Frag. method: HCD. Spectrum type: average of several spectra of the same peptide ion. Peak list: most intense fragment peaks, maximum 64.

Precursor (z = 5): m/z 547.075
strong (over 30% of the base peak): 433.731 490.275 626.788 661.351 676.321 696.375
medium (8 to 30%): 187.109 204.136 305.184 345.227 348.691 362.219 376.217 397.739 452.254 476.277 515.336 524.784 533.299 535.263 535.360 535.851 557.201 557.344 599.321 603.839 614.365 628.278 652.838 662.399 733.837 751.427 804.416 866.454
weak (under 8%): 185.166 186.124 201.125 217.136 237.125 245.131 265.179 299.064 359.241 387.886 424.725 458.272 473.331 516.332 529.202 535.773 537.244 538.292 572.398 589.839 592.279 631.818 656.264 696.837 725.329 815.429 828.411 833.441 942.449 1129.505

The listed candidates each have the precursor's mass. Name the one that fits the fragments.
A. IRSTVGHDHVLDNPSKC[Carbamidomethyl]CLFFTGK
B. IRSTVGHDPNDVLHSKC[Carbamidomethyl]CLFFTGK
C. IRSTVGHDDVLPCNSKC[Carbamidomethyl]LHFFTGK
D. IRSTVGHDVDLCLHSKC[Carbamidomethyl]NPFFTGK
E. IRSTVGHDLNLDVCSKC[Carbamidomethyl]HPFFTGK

The answer is E. Matches (b and y ions) = 12 for A, 12 for B, 12 for C, 13 for D and 17 for E.

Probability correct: 0.99
Labelled peaks:
186.124 → y2-H2O
187.109 → y2-NH3
201.125 → int. TV
204.136 → y2
217.136 → int. PF-CO
245.131 → int. PF
305.184 → y3
348.691 → y6 2+
376.217 → b7 2+
424.725 → b8-H2O 2+
433.731 → b8 2+
452.254 → y4
458.272 → b4
490.275 → b9 2+
538.292 → b10-H2O 2+
557.344 → b5
599.321 → y5
603.839 → b11 2+
614.365 → b6
652.838 → b12-NH3 2+
661.351 → b12 2+
696.375 → y6
696.837 → y12-H2O 2+
751.427 → b7
815.429 → y7-H2O
833.441 → y7
866.454 → b8